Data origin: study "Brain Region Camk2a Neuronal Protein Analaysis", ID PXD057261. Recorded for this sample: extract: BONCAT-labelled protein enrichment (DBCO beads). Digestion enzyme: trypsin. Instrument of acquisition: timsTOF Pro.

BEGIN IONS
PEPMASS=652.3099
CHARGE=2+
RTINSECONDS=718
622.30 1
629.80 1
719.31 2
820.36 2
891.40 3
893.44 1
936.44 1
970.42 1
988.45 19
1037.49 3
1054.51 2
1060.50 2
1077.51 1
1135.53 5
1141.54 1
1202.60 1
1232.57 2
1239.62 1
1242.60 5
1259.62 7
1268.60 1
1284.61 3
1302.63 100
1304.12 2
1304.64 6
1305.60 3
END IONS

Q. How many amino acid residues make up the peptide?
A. The peptide has 12 residues.

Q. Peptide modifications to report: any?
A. Yes. The peptide carries the following: carbamidomethylation on C7.

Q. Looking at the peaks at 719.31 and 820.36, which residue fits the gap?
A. Between the peaks lies a gap of 101.05, matching threonine (T), for which the residue mass is 101.05.

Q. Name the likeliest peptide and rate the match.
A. APFPATC[Carbamidomethyl]EAPSR
Certainty: high, 99%

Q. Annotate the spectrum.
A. 719.31 y6+, 820.36 y7+, 891.40 y8+, 970.42 y9-H2O+, 988.45 y9+, 1135.53 y10+, 1232.57 y11+

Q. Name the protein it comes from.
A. Protein bassoon (Bsn, O88737), residues 2483 to 2494.